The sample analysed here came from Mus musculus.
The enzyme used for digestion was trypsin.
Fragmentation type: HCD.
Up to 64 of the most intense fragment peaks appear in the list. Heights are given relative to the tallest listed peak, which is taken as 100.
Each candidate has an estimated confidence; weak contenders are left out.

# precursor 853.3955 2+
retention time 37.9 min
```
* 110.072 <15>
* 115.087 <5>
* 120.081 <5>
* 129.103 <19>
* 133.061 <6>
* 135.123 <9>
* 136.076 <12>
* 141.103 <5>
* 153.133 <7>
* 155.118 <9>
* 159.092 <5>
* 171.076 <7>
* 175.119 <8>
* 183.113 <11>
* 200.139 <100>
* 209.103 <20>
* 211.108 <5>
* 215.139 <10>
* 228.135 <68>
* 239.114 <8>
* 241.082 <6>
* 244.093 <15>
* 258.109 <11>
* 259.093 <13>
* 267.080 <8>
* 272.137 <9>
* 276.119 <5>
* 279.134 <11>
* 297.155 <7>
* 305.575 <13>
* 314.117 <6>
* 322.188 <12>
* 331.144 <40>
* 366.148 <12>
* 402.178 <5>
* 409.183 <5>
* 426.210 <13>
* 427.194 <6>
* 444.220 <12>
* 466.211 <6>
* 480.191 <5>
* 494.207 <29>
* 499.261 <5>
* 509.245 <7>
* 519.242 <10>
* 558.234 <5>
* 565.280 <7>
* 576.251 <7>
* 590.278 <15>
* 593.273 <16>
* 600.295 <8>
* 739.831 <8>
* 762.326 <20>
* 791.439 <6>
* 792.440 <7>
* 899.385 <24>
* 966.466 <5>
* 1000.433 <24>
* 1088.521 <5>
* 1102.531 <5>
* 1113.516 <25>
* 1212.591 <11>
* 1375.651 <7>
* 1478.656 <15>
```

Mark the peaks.
H immonium 110.072, Y immonium 136.076, a2 200.139, b2-17 211.108, int(IT) 215.139, b2 228.135, int(TH) 239.114, int(DQ) 244.093, y2-18 258.109, y2-17 259.093, int(CY) 267.080, y2 276.119, b3-17 314.117, b3 331.144, int(CYV) 366.148, a4 466.211, b4 494.207, y4 519.242, a5 565.280, b5-17 576.251, y5 590.278, b5 593.273, y13^2+ 739.831, y7 762.326, y8 899.385, y9 1000.433, y10 1113.516, y11 1212.591, y12 1375.651, y13 1478.656

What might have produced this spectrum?
NICYVITHGDAKDQE - 99%

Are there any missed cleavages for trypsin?
1 found, after K12.

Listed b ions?
b2, b3, b4 and b5.

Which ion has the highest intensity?
That's a2 at m/z 200.139, in other words the first 2 residues (NI), charge 1+, minus CO.